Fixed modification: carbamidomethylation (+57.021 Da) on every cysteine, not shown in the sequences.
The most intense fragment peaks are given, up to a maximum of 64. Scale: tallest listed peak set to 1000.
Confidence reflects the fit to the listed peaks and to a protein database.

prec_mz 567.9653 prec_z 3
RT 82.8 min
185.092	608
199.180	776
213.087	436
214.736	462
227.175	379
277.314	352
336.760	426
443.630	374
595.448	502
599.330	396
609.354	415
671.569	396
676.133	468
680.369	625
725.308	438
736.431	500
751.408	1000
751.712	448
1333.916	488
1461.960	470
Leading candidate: LIPDSPAEQALTYQR
Conf.: 60%
Not ruled out: something else, probability 40%
Neutral mass: 1700.874 Da
Marked peaks:
- 751.41: y6
- 199.18: a2
- 680.37: y5
- 227.18: b2

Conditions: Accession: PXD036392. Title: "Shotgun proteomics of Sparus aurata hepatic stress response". Material from Sparus aurata was analysed. Sample conditions: material: liver; trial: net handling; time: 45 days. The proteins were cleaved with trypsin. Instrument = Q Exactive.